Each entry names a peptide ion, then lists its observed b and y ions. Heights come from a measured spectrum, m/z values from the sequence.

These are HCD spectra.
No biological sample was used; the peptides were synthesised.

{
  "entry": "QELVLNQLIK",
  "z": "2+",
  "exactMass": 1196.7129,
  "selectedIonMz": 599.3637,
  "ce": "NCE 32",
  "peak_mz": [147.113,258.108,260.197,371.193,373.281,414.271,470.261,501.340,583.345,615.382,697.388,728.466,825.446,827.535,940.619,1069.662],
  "ab": [26,30,19,19,10,1,5,9,2,43,2,100,1,43,38,5],
  "annotation": ["y1","b2","y2","b3","y3","y7²⁺","b4","y4","b5","y5","b6","y6","b7","y7","y8","y9"]
}

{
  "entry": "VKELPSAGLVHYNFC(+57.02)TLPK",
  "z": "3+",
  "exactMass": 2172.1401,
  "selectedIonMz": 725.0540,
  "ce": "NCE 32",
  "peak_mz": [147.113,228.171,244.166,357.213,357.250,458.297,470.297,590.284,618.328,639.819,704.883,725.419,760.390,765.396,782.441,803.906,852.432,879.439,895.525,908.956,965.498,973.496,994.593,1037.543,1042.503,1179.562,1278.630,1448.735,1703.857],
  "ab": [9,32,98,32,5,2,14,16,5,3,2,44,6,6,2,8,100,13,5,19,7,26,4,3,21,27,10,3,2],
  "annotation": ["y1","b2","y2","b3","y3","y4","b4","y9²⁺","y5","y10²⁺","b13²⁺","b7","y13²⁺","y6","b8","y14²⁺","y15²⁺","y7","b9","b16²⁺","b17²⁺","y17²⁺","b10","y18²⁺","y8","y9","y10","y12","y15"]
}

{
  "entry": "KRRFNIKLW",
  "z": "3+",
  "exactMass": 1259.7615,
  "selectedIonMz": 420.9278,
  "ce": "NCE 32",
  "peak_mz": [205.097,318.181,351.712,408.254,472.301,528.843,815.500,943.595],
  "ab": [26,4,7,7,100,27,2,1],
  "annotation": ["y1","y2","b5²⁺","b6²⁺","b7²⁺","b8²⁺","b6","b7"]
}

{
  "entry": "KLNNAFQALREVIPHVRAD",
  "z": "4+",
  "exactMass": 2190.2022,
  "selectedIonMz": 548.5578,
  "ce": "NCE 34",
  "peak_mz": [134.045,242.186,299.159,347.685,361.183,460.251,470.272,541.309,578.833,596.333,597.310,612.667,643.354,650.682,652.875,688.378,692.888,694.363,749.430,752.423,825.957,861.476,918.497,975.519],
  "ab": [37,11,18,78,5,43,6,13,5,6,35,5,42,8,6,29,62,100,37,30,35,25,19,10],
  "annotation": ["y1","b2","y5²⁺","y6²⁺","y3","y4","b4","b5","b10²⁺","y10²⁺","y5","y16³⁺","b11²⁺","y17³⁺","y11²⁺","b6","b12²⁺","y6","b13²⁺","y13²⁺","y14²⁺","y15²⁺","y16²⁺","y17²⁺"]
}

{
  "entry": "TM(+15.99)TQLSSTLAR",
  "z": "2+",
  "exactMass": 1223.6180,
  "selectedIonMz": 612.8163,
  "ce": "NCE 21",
  "peak_mz": [175.119,246.156,249.090,350.138,359.240,460.288,478.197,488.775,547.320,562.292,591.281,634.352,678.313,747.436,765.345,875.495,976.542,979.477,1050.514],
  "ab": [7,9,66,15,4,7,18,5,18,6,25,63,5,41,2,24,100,1,1],
  "annotation": ["y1","y2","b2","b3","y3","y4","b4","y9²⁺","y5","y10²⁺","b5","y6","b6","y7","b7","y8","y9","b9","b10"]
}

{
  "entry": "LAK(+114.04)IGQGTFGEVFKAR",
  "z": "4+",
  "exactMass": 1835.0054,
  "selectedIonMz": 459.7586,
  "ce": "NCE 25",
  "peak_mz": [175.119,185.128,214.137,246.156,261.163,270.679,299.190,310.698,318.512,352.194,363.219,374.251,403.730,413.888,427.266,442.253,470.589,477.264,521.319,527.788,540.350,551.302,556.298,574.981,597.372,620.388,648.838,705.380,725.430,749.430,782.452,806.452,953.520],
  "ab": [3,16,2,3,1,2,1,3,3,4,4,4,25,1,17,1,2,54,12,19,10,30,100,36,7,6,31,15,4,4,2,14,5],
  "annotation": ["y1","b2","b3²⁺","y2","y4²⁺","b4²⁺","b5²⁺","y5²⁺","y8³⁺","y9³⁺","b6²⁺","y3","y7²⁺","y11³⁺","b3","b8²⁺","y13³⁺","y8²⁺","y4","y9²⁺","b4","y14³⁺","y10²⁺","y15³⁺","b5","y5","y12²⁺","y13²⁺","b6","y6","b7","y7","y8"]
}